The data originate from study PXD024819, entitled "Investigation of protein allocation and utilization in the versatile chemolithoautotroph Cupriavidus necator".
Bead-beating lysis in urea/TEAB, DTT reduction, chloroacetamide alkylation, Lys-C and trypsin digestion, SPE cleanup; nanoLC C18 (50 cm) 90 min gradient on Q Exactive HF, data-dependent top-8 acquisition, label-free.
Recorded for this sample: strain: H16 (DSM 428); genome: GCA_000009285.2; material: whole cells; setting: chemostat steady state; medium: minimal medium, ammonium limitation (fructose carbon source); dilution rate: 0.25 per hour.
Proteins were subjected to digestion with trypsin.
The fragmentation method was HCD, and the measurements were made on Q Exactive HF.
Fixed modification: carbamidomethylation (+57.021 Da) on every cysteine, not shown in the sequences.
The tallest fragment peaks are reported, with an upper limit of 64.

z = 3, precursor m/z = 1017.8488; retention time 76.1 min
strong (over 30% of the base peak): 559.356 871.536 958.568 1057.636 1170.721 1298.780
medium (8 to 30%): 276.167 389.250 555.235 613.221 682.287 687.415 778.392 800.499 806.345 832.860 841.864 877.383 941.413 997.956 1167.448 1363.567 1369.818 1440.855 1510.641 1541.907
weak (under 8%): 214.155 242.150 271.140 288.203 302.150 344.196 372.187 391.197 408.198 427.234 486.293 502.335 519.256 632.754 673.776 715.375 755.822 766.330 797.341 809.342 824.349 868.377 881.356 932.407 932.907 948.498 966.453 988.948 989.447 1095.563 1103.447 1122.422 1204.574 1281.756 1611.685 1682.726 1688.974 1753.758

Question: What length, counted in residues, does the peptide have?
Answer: Residues: 30.

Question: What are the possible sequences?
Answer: GAHAAM[Oxidation]PNN[Deamidated]GNDPVFTAAQIVSALQGIITR (95%)

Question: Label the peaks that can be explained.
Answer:
| m/z | ion |
|---|---|
| 1057.636 | y10 |
| 958.568 | y9 |
| 1170.721 | y11 |
| 871.536 | y8 |
| 559.356 | y5 |
| 1298.780 | y12 |
| 800.499 | y7 |
| 1369.818 | y13 |
| 687.415 | y6 |
| 389.250 | y3 |
| 1167.448 | b12 |
| 555.235 | b6 |
| 1363.567 | b14 |
| 877.383 | b18++ |
| 941.413 | b19++ |
| 613.221 | internal PNN[Deamidated]GND |
| 832.860 | b17-H2O++ |
| 841.864 | b17++ |
| 997.956 | b20++ |
| 806.345 | b16++ |
| 1440.855 | y14 |
| 276.167 | y2 |
| 682.287 | b14++ |
| 1510.641 | b15 |
| 1541.907 | y15 |
| 755.822 | b15++ |
| 797.341 | b16-H2O++ |
| 766.330 | b8 |
| 932.907 | b19-NH3++ |
| 881.356 | b9 |
| 1753.758 | b18 |
| 408.198 | b5 |
| 1688.974 | y16 |
| 502.335 | y4 |
| 989.447 | b20-NH3++ |
| 868.377 | b18-H2O++ |
| 632.754 | b13++ |
| 1281.756 | y12-NH3 |
| 372.187 | internal TAAQ |
| 932.407 | b19-H2O++ |
| 1682.726 | b17 |
| 271.140 | internal AAQ |
| 242.150 | internal QI |
| 344.196 | internal PVF |
| 1611.685 | b16 |
| 673.776 | b14-NH3++ |
| 214.155 | internal QI-CO |
| 1103.447 | b12-CH4SO |
| 988.948 | b20-H2O++ |
| 391.197 | internal FTAA |

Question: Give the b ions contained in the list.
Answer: b5, b6, b8, b9, b12, b13, b14, b15, b16, b17, b18, b19 and b20.

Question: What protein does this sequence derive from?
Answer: Amidohydrolase (hipO, Q0K6J8), residues 194 to 223.